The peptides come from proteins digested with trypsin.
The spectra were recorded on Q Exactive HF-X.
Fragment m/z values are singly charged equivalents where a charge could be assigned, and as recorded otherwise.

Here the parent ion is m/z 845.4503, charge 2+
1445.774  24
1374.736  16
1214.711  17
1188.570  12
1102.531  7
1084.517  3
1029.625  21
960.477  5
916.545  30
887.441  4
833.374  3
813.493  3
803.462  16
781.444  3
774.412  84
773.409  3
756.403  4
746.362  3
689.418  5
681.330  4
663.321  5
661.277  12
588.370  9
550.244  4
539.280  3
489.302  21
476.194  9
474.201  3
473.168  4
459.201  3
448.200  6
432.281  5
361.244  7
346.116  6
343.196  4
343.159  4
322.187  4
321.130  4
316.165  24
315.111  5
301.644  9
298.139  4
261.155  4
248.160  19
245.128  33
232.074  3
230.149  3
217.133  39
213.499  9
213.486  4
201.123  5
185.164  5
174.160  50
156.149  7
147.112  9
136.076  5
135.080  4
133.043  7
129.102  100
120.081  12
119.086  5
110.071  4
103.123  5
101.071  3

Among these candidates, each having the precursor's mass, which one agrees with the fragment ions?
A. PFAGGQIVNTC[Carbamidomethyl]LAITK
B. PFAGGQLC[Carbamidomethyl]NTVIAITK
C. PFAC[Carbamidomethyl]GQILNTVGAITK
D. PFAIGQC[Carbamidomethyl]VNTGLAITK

The answer is C. The matched b and y ions number 8 for A, 8 for B, 19 for C and 9 for D.

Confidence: 99%
Peak identities: 101.071: imm Q; 120.081: imm F; 129.102: y1-18; 133.043: imm C(cam); 147.112: y1; 201.123: int. TV; 217.133: a2; 230.149: y2-18; 232.074: int. AC[Carbamidomethyl]; 245.128: b2; 248.160: y2; 316.165: b3; 343.196: int. GAIT; 346.116: int. C[Carbamidomethyl]GQ; 361.244: y3; 432.281: y4; 448.200: a4; 459.201: int. C[Carbamidomethyl]GQI; 476.194: b4; 489.302: y5; 588.370: y6; 661.277: b6; 689.418: y7; 803.462: y8; 887.441: b8; 916.545: y9; 1029.625: y10; 1084.517: b10-18; 1102.531: b10; 1214.711: y12; 1374.736: y13; 1445.774: y14